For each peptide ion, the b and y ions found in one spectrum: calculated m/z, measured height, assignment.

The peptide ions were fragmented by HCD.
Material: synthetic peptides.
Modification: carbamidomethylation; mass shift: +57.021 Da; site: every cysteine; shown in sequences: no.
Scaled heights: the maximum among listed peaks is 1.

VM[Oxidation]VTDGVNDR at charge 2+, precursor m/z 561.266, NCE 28
* m/z:175.119 | relInt:0.080 | ann:y1+
* m/z:247.111 | relInt:0.840 | ann:b2+
* m/z:290.146 | relInt:0.020 | ann:y2+
* m/z:346.180 | relInt:0.220 | ann:b3+
* m/z:404.189 | relInt:0.080 | ann:y3+
* m/z:438.215 | relInt:0.020 | ann:y8++
* m/z:447.227 | relInt:0.050 | ann:b4+
* m/z:503.257 | relInt:0.030 | ann:y4+
* m/z:511.732 | relInt:0.190 | ann:y9++
* m/z:560.279 | relInt:0.280 | ann:y5+
* m/z:562.254 | relInt:0.020 | ann:b5+
* m/z:619.276 | relInt:0.010 | ann:b6+
* m/z:675.306 | relInt:0.240 | ann:y6+
* m/z:776.353 | relInt:0.660 | ann:y7+
* m/z:875.422 | relInt:1.000 | ann:y8+
* m/z:1022.457 | relInt:0.040 | ann:y9+

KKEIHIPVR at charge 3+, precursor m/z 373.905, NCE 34
* m/z:129.102 | relInt:0.510 | ann:b2++
* m/z:175.119 | relInt:0.440 | ann:y1+
* m/z:186.124 | relInt:0.080 | ann:y3++
* m/z:257.197 | relInt:0.010 | ann:b2+
* m/z:274.187 | relInt:0.050 | ann:y2+
* m/z:311.195 | relInt:0.070 | ann:y5++
* m/z:318.695 | relInt:0.090 | ann:b5++
* m/z:367.737 | relInt:0.020 | ann:y6++
* m/z:371.240 | relInt:1.000 | ann:y3+
* m/z:375.237 | relInt:0.060 | ann:b6++
* m/z:432.259 | relInt:0.010 | ann:y7++
* m/z:484.324 | relInt:0.140 | ann:y4+
* m/z:496.306 | relInt:0.050 | ann:y8++
* m/z:621.383 | relInt:0.070 | ann:y5+
* m/z:636.383 | relInt:0.100 | ann:b5+
* m/z:734.467 | relInt:0.020 | ann:y6+
* m/z:863.510 | relInt:0.010 | ann:y7+

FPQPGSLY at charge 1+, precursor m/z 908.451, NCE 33
* m/z:245.128 | relInt:0.080 | ann:b2+
* m/z:295.165 | relInt:0.040 | ann:y2+
* m/z:373.187 | relInt:0.210 | ann:b3+
* m/z:470.240 | relInt:0.020 | ann:b4+
* m/z:527.261 | relInt:0.030 | ann:b5+
* m/z:536.271 | relInt:1.000 | ann:y5+
* m/z:614.293 | relInt:0.030 | ann:b6+
* m/z:664.330 | relInt:0.030 | ann:y6+
* m/z:727.377 | relInt:0.060 | ann:b7+
* m/z:761.383 | relInt:0.080 | ann:y7+

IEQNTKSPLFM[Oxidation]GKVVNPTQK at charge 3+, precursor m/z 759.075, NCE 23
* m/z:781.424 | relInt:1.000 | ann:y14++
* m/z:845.471 | relInt:1.000 | ann:y15++
* m/z:953.017 | relInt:1.000 | ann:y17++

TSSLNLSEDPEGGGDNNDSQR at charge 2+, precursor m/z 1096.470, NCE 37
* m/z:175.119 | relInt:0.130 | ann:y1+
* m/z:189.087 | relInt:0.050 | ann:b2+
* m/z:276.119 | relInt:0.080 | ann:b3+
* m/z:303.178 | relInt:0.050 | ann:y2+
* m/z:389.203 | relInt:0.030 | ann:b4+
* m/z:390.210 | relInt:0.460 | ann:y3+
* m/z:503.246 | relInt:0.060 | ann:b5+
* m/z:505.237 | relInt:0.060 | ann:y4+
* m/z:616.330 | relInt:0.070 | ann:b6+
* m/z:619.279 | relInt:0.050 | ann:y5+
* m/z:623.258 | relInt:0.040 | ann:y12++
* m/z:733.322 | relInt:0.370 | ann:y6+
* m/z:848.349 | relInt:0.040 | ann:y7+
* m/z:905.371 | relInt:0.060 | ann:y8+
* m/z:962.392 | relInt:0.080 | ann:y9+
* m/z:1019.414 | relInt:0.290 | ann:y10+
* m/z:1148.456 | relInt:0.050 | ann:y11+
* m/z:1245.509 | relInt:1.000 | ann:y12+
* m/z:1360.536 | relInt:0.090 | ann:y13+
* m/z:1489.579 | relInt:0.040 | ann:y14+
* m/z:1576.611 | relInt:0.110 | ann:y15+
* m/z:1689.695 | relInt:0.030 | ann:y16+
* m/z:1803.738 | relInt:0.010 | ann:y17+

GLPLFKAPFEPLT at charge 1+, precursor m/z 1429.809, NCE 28
* m/z:268.166 | relInt:0.040 | ann:b3+
* m/z:330.202 | relInt:0.050 | ann:y3+
* m/z:381.250 | relInt:0.050 | ann:b4+
* m/z:459.245 | relInt:0.010 | ann:y4+
* m/z:528.318 | relInt:0.170 | ann:b5+
* m/z:656.413 | relInt:0.080 | ann:b6+
* m/z:703.366 | relInt:0.140 | ann:y6+
* m/z:727.450 | relInt:1.000 | ann:b7+
* m/z:774.403 | relInt:0.190 | ann:y7+
* m/z:824.503 | relInt:0.030 | ann:b8+
* m/z:902.498 | relInt:0.100 | ann:y8+
* m/z:971.571 | relInt:0.060 | ann:b9+
* m/z:1049.567 | relInt:0.040 | ann:y9+
* m/z:1100.614 | relInt:0.500 | ann:b10+
* m/z:1259.703 | relInt:0.140 | ann:y11+
* m/z:1310.751 | relInt:0.130 | ann:b12+

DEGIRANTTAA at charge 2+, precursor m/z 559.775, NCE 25
* m/z:161.092 | relInt:1.000 | ann:y2+
* m/z:245.077 | relInt:0.357 | ann:b2+
* m/z:262.140 | relInt:0.129 | ann:y3+
* m/z:302.098 | relInt:0.171 | ann:b3+
* m/z:363.187 | relInt:0.057 | ann:y4+
* m/z:378.685 | relInt:0.029 | ann:b7++
* m/z:415.182 | relInt:0.071 | ann:b4+
* m/z:429.209 | relInt:0.157 | ann:b8++
* m/z:479.733 | relInt:0.343 | ann:b9++
* m/z:515.252 | relInt:0.229 | ann:b10++
* m/z:571.283 | relInt:0.071 | ann:b5+
* m/z:642.321 | relInt:0.057 | ann:b6+
* m/z:704.369 | relInt:0.129 | ann:y7+
* m/z:756.363 | relInt:0.143 | ann:b7+
* m/z:817.453 | relInt:0.014 | ann:y8+
* m/z:857.411 | relInt:0.229 | ann:b8+
* m/z:874.474 | relInt:0.171 | ann:y9+
* m/z:958.459 | relInt:0.628 | ann:b9+
* m/z:1029.496 | relInt:0.071 | ann:b10+

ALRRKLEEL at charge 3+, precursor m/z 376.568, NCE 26
* m/z:132.102 | relInt:0.170 | ann:y1+
* m/z:313.216 | relInt:0.020 | ann:b5++
* m/z:369.758 | relInt:0.020 | ann:b6++
* m/z:434.280 | relInt:0.270 | ann:b7++
* m/z:498.801 | relInt:1.000 | ann:b8++

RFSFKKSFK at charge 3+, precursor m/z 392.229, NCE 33
* m/z:147.113 | relInt:1.000 | ann:y1+
* m/z:294.181 | relInt:0.270 | ann:y2+
* m/z:304.177 | relInt:0.200 | ann:b2+
* m/z:381.213 | relInt:0.410 | ann:y3+
* m/z:391.209 | relInt:0.470 | ann:b3+
* m/z:392.739 | relInt:0.170 | ann:y6++
* m/z:397.737 | relInt:0.080 | ann:b6++
* m/z:436.255 | relInt:0.740 | ann:y7++
* m/z:441.253 | relInt:0.140 | ann:b7++
* m/z:509.308 | relInt:0.280 | ann:y4+
* m/z:514.787 | relInt:0.090 | ann:b8++
* m/z:538.277 | relInt:0.340 | ann:b4+
* m/z:637.403 | relInt:0.090 | ann:y5+
* m/z:666.372 | relInt:0.410 | ann:b5+
* m/z:794.467 | relInt:0.080 | ann:b6+

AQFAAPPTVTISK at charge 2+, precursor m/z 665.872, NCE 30
* m/z:147.113 | relInt:0.070 | ann:y1+
* m/z:200.103 | relInt:0.430 | ann:b2+
* m/z:234.145 | relInt:0.030 | ann:y2+
* m/z:347.171 | relInt:0.210 | ann:b3+
* m/z:418.208 | relInt:0.090 | ann:b4+
* m/z:421.753 | relInt:0.100 | ann:y8++
* m/z:448.277 | relInt:0.050 | ann:y4+
* m/z:489.246 | relInt:0.060 | ann:b5+
* m/z:547.345 | relInt:0.020 | ann:y5+
* m/z:745.445 | relInt:0.080 | ann:y7+
* m/z:842.498 | relInt:1.000 | ann:y8+
* m/z:913.535 | relInt:0.250 | ann:y9+
* m/z:984.572 | relInt:0.180 | ann:y10+
* m/z:1131.641 | relInt:0.240 | ann:y11+